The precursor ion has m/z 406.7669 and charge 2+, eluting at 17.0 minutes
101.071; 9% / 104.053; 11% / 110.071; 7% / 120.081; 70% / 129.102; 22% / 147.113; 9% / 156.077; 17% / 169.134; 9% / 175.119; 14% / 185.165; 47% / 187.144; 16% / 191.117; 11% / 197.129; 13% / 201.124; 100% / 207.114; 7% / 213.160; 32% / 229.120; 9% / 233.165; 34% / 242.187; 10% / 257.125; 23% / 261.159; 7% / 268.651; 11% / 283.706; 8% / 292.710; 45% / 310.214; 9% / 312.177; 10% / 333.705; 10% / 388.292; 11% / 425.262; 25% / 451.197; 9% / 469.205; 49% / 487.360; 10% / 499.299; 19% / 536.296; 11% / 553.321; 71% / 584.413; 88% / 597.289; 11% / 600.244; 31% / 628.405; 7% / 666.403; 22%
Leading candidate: DIPVLKK
Probability: 0.90
Other contenders: -
Error: +3.1 ppm | Share of listed intensity explained: 32% | Source protein: Alpha amylase catalytic region (Celly_2422, F0RHH3) | Protein positions: 66-72 | Stretches of unproven order: D1-I2, L5-K6
Matched peaks: [(129.102, "y1-H2O+"), (147.113, "y1+"), (201.124, "a2+"), (229.120, "b2+"), (292.710, "y5++"), (310.214, "internal IPV"), (388.292, "y3+"), (487.360, "y4+"), (584.413, "y5+")]

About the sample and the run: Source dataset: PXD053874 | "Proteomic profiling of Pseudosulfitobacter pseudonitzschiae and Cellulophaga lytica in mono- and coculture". Species in the dataset: Cellulophaga lytica and Pseudosulfitobacter pseudonitzschiae. The sample: material: cells from agar colonies; medium: RMAR agar (1.2% agar). The peptides result from digestion with trypsin. Acquired on Orbitrap Exploris 480 with HCD.